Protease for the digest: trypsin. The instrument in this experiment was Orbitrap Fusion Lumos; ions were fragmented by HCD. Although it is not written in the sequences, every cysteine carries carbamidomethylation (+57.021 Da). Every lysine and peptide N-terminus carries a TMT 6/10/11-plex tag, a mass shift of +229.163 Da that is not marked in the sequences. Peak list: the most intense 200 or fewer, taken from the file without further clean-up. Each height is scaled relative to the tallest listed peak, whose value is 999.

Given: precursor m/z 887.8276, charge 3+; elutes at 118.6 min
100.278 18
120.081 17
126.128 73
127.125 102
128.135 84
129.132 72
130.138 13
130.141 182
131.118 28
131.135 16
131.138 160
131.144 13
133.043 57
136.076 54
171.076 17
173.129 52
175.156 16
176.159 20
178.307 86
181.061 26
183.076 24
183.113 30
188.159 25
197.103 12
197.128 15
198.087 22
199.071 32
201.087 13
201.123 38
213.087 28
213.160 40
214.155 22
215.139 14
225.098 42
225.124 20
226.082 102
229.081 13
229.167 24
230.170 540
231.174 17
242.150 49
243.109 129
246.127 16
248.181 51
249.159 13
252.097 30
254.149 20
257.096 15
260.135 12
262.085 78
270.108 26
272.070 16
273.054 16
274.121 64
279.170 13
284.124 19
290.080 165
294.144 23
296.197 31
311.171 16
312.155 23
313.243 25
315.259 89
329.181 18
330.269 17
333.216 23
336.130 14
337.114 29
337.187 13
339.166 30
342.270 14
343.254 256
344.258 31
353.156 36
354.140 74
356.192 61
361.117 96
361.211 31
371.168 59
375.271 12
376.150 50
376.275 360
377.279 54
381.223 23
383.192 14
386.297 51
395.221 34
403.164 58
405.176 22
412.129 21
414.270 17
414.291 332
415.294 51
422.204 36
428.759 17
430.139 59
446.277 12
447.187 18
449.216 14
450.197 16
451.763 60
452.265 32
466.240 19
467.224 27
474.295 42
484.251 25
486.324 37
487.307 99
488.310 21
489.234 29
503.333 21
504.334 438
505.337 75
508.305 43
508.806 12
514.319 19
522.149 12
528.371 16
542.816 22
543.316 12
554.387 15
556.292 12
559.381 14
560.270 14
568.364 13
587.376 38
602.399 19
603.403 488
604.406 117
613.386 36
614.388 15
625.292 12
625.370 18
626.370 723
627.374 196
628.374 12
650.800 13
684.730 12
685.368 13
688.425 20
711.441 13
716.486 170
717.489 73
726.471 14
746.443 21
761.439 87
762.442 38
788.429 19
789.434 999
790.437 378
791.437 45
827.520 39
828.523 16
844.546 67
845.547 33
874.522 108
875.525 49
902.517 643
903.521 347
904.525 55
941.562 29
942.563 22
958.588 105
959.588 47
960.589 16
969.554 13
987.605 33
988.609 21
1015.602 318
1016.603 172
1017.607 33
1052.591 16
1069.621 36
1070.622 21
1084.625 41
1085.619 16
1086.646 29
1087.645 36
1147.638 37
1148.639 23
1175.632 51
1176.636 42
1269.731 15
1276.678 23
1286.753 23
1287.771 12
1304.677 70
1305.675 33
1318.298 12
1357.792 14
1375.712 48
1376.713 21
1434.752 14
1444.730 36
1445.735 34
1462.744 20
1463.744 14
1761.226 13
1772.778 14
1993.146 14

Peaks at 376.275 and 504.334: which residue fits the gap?
The spacing comes out at 128.059. That corresponds to glutamine (Q), residue mass 128.059.

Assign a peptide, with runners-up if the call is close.
IAPDYILCEASLQNQIVQK
ID confidence: secure

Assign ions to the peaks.
126.128 [reporter ion]; 127.125 [reporter ion]; 128.135 [reporter ion]; 129.132 [reporter ion]; 130.138 [reporter ion]; 130.141 [reporter ion]; 131.135 [reporter ion]; 131.138 [reporter ion]; 131.144 [reporter ion]; 133.043 [immonium C(cam)]; 136.076 [immonium Y]; 173.129 [int. SL-28]; 183.076 [int. EA-18]; 183.113 [int. SL-18]; 201.087 [int. EA]; 201.123 [int. SL]; 213.087 [int. PD]; 213.160 [int. IV]; 214.155 [int. LQ-28]; 230.170 [tag ion]; 231.174 [tag ion 13C]; 242.150 [int. LQ]; 243.109 [int. QN]; 246.127 [int. LC-28]; 262.085 [int. CE-28]; 272.070 [int. CE-18]; 274.121 [int. LC]; 284.124 [int. APD]; 290.080 [int. CE]; 311.171 [int. SLQ-18]; 315.259 [a1]; 329.181 [int. SLQ]; 343.254 [b1]; 344.258 [b1 13C]; 356.192 [int. LQN]; 361.117 [int. CEA]; 371.168 [int. QNQ]; 376.150 [int. PDY]; 376.275 [y1]; 377.279 [y1 13C]; 386.297 [a2]; 403.164 [int. LCE]; 414.291 [b2]; 415.294 [b2 13C]; 447.187 [int. APDY]; 484.251 [int. LQNQ]; 486.324 [y2-18]; 487.307 [y2-17]; 488.310 [y2-17 13C]; 489.234 [int. PDYI]; 504.334 [y2]; 505.337 [y2 13C]; 603.403 [y3]; 604.406 [y3 13C]; 626.370 [b4]; 627.374 [b4 13C]; 628.374 [b4 13C2]; 716.486 [y4]; 717.489 [y4 13C]; 761.439 [a5]; 762.442 [a5 13C]; 789.434 [b5]; 790.437 [b5 13C]; 791.437 [b5 13C2]; 827.520 [y5-17]; 828.523 [y5-17 13C]; 844.546 [y5]; 845.547 [y5 13C]; 874.522 [a6]; 875.525 [a6 13C]; 902.517 [b6]; 903.521 [b6 13C]; 904.525 [b6 13C2]; 941.562 [y6-17]; 942.563 [y6-17 13C]; 958.588 [y6]; 959.588 [y6 13C]; 960.589 [y6 13C2]; 987.605 [a7]; 988.609 [a7 13C]; 1015.602 [b7]; 1016.603 [b7 13C]; 1017.607 [b7 13C2]; 1069.621 [y7-17]; 1070.622 [y7-17 13C]; 1086.646 [y7]; 1087.645 [y7 13C]; 1147.638 [a8]; 1148.639 [a8 13C]; 1175.632 [b8]; 1176.636 [b8 13C]; 1269.731 [y9-17]; 1276.678 [a9]; 1286.753 [y9]; 1304.677 [b9]; 1305.675 [b9 13C]; 1357.792 [y10]; 1375.712 [b10]; 1376.713 [b10 13C]; 1434.752 [a11]; 1444.730 [b11-18]; 1445.735 [b11-18 13C]; 1462.744 [b11]; 1463.744 [b11 13C]

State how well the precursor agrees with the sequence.
Expected m/z 887.8277; deviation -0.1 ppm.

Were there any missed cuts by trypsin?
It has none.